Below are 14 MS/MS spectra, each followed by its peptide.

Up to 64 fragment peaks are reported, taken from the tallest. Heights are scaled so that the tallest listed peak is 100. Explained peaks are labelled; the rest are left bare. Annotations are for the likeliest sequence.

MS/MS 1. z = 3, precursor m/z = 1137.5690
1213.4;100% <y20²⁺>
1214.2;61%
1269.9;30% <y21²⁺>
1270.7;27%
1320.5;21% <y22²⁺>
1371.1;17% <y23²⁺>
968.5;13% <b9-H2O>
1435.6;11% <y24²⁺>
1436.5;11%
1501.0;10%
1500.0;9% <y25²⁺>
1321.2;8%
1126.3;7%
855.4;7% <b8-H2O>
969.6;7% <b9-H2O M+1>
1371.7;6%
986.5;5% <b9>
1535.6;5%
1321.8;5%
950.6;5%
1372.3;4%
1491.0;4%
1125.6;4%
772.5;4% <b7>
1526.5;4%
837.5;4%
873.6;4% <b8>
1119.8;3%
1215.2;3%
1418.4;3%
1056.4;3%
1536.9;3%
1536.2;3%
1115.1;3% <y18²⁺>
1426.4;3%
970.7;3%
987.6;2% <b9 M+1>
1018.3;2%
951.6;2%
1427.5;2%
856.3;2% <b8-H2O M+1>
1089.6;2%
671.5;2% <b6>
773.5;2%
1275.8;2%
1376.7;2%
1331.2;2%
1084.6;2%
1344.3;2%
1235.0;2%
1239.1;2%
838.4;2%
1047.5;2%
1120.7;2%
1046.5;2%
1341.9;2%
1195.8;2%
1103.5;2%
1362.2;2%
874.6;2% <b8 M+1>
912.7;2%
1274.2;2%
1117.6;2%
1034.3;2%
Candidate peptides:
#1 DLLAEETTIPVYFALETEELSSIYEEIHR, 90%
Mods: none
Molecular formula: C154H236N34O53
Intensity explained: 50%
From protein: BOS complex subunit NCLN (CGI_10018119, K1R1W9)
Precursor neutral mass: 3409.685 Da

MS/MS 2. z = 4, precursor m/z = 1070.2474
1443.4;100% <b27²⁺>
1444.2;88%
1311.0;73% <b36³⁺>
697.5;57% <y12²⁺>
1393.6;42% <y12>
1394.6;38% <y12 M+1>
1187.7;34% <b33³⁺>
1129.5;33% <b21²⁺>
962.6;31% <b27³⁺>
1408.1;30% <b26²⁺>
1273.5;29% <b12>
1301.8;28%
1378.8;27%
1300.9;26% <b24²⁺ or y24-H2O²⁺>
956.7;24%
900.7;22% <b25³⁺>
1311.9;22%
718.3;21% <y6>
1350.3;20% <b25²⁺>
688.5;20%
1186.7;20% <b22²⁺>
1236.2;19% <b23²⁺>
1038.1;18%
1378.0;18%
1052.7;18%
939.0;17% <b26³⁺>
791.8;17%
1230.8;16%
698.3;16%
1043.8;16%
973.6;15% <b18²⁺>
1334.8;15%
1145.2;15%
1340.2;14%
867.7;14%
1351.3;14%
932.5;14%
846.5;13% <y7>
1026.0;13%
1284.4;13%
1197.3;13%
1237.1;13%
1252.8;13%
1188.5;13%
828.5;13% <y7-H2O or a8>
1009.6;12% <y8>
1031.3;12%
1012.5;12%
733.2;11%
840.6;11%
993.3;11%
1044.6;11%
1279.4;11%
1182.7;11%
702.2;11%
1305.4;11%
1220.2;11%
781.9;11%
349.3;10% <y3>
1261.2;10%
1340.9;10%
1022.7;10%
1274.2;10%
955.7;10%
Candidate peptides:
#1 SKLPLDTTESSNTERGDNPDVDVEVDAPTEGYQQQLSDK, 90%
Mods: none
Molecular formula: C177H281N49O74
Intensity explained: 50%
Precursor neutral mass: 4276.960 Da

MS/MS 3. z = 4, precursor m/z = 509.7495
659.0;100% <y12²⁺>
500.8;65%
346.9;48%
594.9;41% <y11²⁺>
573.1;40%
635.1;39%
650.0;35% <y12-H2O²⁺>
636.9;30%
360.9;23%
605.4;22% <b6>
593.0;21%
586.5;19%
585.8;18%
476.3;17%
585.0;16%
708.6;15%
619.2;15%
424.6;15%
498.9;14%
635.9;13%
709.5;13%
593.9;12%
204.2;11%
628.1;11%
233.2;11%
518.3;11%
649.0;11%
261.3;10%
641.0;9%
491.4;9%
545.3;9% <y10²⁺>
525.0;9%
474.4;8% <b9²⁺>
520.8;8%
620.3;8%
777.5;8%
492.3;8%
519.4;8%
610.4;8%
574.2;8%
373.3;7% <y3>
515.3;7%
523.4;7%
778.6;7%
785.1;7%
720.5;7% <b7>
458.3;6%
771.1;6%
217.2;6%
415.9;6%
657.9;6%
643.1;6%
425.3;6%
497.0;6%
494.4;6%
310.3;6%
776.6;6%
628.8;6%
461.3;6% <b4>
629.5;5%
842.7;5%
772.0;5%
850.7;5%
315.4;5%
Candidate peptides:
#1 EAFLSGDQVDGDNVESLIK, 90%
Mods: none
Molecular formula: C87H138N22O34
Intensity explained: 25%
Precursor neutral mass: 2034.969 Da

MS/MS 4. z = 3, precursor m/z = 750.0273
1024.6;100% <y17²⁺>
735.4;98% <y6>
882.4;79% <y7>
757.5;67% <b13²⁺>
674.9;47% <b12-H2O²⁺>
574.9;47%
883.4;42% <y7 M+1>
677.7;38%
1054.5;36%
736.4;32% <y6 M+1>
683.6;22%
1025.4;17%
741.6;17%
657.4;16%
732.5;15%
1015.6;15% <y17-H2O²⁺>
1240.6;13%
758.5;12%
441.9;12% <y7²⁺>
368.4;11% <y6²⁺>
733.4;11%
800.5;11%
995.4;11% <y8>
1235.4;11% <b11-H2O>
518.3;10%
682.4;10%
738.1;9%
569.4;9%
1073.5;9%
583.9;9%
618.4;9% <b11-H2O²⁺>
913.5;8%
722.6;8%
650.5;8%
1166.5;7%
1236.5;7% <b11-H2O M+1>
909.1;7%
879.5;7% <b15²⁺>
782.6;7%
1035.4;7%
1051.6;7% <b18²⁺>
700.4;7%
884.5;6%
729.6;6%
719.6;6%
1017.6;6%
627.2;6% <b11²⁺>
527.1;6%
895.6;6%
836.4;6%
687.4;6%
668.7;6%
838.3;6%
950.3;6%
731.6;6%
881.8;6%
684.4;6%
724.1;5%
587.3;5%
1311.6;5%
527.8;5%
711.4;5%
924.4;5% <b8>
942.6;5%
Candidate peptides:
#1 TVPTYC(cam)AMDLTLFPFDTQK, 90%
Mods: carbamidomethylation on C6
Molecular formula: C102H154N22O31S2
Intensity explained: 54%
From protein: Neuronal acetylcholine receptor subunit alpha-10 (CGI_10022176, K1QT83)
Precursor neutral mass: 2247.060 Da

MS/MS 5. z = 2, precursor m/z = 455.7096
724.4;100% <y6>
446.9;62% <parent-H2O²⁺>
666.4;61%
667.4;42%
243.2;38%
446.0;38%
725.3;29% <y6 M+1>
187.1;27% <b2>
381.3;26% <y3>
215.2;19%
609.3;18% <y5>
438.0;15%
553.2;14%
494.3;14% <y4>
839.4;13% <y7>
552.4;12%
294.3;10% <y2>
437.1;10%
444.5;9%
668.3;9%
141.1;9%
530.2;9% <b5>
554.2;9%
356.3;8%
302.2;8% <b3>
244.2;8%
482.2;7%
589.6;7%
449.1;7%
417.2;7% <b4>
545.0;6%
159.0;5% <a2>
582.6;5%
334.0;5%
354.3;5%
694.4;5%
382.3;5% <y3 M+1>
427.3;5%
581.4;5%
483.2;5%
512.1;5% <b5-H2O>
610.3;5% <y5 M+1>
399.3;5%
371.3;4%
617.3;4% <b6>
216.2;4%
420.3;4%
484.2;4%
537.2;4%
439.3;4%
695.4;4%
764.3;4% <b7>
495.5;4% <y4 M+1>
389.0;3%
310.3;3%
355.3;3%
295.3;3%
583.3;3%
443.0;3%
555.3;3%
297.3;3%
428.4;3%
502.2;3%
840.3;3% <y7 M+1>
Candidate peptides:
#1 ADDDLSFK, 99%
Mods: none
Molecular formula: C39H59N9O16
Intensity explained: 45%
Precursor neutral mass: 909.405 Da

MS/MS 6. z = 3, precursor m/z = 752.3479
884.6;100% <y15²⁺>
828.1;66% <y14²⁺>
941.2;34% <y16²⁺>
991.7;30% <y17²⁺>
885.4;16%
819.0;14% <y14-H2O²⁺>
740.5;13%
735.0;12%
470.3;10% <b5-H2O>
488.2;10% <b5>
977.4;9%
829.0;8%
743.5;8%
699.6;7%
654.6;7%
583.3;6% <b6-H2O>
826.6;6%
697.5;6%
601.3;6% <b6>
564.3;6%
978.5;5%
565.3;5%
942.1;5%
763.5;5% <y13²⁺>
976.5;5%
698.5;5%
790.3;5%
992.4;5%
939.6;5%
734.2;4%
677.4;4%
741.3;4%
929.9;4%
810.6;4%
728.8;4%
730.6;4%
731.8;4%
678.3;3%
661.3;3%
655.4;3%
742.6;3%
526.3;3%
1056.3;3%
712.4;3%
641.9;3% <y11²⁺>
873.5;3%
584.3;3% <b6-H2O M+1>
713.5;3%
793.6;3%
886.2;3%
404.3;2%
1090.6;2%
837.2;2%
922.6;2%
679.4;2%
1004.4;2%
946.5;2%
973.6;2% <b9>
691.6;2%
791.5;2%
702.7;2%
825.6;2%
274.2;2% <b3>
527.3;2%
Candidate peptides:
#1 SGETLIEQDIEDDTSGDFKR, 99%
Mods: none
Molecular formula: C93H147N25O40
Intensity explained: 56%
Precursor neutral mass: 2254.022 Da

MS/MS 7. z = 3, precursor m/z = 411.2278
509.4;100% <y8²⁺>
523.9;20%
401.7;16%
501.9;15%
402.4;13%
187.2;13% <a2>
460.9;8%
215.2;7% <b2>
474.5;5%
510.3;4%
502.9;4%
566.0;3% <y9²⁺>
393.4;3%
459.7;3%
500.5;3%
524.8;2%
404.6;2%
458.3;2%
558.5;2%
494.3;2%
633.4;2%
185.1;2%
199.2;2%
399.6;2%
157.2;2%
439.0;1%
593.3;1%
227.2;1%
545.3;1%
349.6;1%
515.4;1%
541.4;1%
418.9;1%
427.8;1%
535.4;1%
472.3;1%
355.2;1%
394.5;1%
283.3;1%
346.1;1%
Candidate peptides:
#1 TLYEQSLHIK, 99%
Mods: none
Molecular formula: C56H90N14O17
Intensity explained: 48%
Precursor neutral mass: 1230.662 Da

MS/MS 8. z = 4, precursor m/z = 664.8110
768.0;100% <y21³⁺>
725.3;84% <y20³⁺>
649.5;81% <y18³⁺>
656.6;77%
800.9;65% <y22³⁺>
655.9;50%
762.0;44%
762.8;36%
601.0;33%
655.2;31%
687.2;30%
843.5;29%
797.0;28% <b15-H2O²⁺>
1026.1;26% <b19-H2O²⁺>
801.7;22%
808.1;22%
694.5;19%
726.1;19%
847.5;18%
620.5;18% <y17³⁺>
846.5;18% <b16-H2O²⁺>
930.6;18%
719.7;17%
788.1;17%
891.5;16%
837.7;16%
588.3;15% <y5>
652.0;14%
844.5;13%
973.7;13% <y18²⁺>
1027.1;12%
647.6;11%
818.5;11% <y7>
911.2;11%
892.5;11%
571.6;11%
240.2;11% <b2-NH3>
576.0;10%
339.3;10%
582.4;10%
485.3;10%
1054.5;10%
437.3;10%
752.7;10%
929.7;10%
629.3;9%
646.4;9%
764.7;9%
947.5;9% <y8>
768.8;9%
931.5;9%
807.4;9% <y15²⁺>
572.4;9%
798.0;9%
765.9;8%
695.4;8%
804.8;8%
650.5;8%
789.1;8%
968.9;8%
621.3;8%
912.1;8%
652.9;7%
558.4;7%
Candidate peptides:
#1 QQVQNLSNMSHNASAVEDDPEKSK, 99%
Mods: none
Molecular formula: C107H174N34O43S
Intensity explained: 37%
Precursor neutral mass: 2655.215 Da

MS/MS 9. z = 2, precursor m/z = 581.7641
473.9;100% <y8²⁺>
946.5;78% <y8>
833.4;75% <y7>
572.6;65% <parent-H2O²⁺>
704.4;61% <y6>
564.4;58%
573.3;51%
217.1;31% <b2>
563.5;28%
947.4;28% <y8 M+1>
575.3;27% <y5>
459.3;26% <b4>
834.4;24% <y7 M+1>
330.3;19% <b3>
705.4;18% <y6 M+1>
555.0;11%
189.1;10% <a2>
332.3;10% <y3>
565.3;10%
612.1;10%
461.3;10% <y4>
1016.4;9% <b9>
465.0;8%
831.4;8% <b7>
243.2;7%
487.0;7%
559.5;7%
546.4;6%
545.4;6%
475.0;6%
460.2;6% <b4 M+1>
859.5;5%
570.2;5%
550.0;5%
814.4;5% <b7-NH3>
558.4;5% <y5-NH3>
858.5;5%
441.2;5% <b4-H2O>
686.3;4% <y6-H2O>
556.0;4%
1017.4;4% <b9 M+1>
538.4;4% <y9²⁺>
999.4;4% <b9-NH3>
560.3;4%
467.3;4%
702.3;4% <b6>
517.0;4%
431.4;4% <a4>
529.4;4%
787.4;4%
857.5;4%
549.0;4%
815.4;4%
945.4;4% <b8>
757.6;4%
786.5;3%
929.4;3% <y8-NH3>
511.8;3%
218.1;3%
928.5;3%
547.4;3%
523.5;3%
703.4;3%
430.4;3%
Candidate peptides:
#1 SELEENENAK, 99%
Mods: none
Molecular formula: C46H75N13O22
Intensity explained: 68%
From protein: Mitochondria-eating protein C-terminal domain-containing protein (CGI_10002332, K1PU25)
Precursor neutral mass: 1161.514 Da

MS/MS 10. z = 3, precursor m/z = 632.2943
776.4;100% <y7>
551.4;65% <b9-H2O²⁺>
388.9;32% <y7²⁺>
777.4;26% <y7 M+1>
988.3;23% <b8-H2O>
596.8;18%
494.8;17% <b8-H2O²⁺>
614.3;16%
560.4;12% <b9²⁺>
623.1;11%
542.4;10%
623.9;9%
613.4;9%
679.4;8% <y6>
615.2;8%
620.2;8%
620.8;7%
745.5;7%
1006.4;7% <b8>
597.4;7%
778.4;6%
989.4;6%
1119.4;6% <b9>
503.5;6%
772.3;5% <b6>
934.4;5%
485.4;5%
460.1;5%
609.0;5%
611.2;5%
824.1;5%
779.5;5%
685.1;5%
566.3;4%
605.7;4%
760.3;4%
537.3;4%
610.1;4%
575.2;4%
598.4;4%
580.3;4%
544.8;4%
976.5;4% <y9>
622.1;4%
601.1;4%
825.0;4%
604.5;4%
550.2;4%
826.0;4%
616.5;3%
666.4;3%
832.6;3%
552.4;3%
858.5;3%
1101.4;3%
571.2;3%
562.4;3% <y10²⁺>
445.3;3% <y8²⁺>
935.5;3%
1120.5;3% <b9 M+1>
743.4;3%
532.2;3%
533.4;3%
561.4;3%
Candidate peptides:
#1 QETYSYFSLPFC(cam)AGPK, 90%
Mods: carbamidomethylation on C12
Molecular formula: C88H123N19O26S
Intensity explained: 54%
Precursor neutral mass: 1893.861 Da

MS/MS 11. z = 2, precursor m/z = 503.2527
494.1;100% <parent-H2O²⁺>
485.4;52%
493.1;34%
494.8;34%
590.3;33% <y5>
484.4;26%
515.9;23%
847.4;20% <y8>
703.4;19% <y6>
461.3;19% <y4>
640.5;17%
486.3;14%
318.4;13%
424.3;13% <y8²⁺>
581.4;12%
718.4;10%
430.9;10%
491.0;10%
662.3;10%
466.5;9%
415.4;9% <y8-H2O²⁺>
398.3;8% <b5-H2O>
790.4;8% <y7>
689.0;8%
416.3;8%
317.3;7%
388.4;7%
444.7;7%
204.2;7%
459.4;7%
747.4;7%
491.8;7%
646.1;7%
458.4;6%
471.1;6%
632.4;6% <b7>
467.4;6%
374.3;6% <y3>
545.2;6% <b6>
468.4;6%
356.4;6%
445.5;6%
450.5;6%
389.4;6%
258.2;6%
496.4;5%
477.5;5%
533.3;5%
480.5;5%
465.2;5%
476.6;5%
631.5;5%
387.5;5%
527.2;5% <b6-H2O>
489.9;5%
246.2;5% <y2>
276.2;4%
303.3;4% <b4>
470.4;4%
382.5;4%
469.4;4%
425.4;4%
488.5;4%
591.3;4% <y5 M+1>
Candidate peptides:
#1 SAGSLESQAR, 99%
Mods: none
Molecular formula: C39H68N14O17
Intensity explained: 36%
Precursor neutral mass: 1004.491 Da

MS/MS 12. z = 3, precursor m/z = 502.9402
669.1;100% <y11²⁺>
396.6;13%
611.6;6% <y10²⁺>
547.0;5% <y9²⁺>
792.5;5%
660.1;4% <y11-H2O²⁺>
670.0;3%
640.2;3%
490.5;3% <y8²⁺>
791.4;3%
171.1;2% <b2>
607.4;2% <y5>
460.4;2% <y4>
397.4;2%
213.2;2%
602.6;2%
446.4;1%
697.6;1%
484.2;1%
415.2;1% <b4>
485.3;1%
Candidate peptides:
#1 GLDEIKDEFSLLK, 99%
Mods: none
Molecular formula: C68H111N15O23
Intensity explained: 77%
Precursor neutral mass: 1505.799 Da

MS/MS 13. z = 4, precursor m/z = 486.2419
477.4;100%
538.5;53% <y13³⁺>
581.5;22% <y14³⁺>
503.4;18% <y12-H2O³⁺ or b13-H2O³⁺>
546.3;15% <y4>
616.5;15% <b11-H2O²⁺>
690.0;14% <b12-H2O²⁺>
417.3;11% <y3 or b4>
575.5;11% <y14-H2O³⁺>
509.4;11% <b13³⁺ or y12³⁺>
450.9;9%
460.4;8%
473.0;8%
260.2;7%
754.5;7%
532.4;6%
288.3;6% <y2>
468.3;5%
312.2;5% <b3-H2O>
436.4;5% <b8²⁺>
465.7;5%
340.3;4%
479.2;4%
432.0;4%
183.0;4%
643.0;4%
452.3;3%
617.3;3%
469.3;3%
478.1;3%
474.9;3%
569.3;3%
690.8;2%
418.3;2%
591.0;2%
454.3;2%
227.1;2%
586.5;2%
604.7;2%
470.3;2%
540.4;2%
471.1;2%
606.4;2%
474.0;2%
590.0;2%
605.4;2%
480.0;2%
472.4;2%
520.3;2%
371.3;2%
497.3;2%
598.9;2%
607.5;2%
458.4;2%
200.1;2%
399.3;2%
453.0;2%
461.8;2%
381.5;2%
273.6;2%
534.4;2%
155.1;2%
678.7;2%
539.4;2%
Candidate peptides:
#1 EAESAVFHHQLFEELR, 99%
Mods: none
Molecular formula: C87H128N24O27
Intensity explained: 42%
Precursor neutral mass: 1940.938 Da

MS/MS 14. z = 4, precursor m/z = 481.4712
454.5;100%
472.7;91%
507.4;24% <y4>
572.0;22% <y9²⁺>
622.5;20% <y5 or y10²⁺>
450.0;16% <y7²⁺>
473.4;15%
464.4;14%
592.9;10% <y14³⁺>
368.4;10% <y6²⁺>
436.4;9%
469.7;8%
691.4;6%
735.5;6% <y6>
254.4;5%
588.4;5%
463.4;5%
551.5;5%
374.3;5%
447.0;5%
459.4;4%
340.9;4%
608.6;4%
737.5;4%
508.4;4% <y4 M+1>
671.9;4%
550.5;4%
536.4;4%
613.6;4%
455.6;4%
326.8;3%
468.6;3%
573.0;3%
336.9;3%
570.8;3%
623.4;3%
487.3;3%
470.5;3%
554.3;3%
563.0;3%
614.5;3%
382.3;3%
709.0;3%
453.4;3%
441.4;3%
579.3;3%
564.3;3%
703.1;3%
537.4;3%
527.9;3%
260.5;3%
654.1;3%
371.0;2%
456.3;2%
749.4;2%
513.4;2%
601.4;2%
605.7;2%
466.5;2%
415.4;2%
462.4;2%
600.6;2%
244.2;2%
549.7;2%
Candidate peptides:
#1 FKDEC(cam)TEDYLDFGRK, 99%
Mods: carbamidomethylation on C5
Molecular formula: C84H123N21O29S
Intensity explained: 22%
Precursor neutral mass: 1921.856 Da

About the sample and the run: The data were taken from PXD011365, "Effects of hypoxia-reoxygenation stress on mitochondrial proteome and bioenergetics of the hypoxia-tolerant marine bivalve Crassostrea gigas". Origin (species): Magallana gigas. Protein digestion was performed with trypsin. Expect fragment mass errors of up to 0.5 m/z.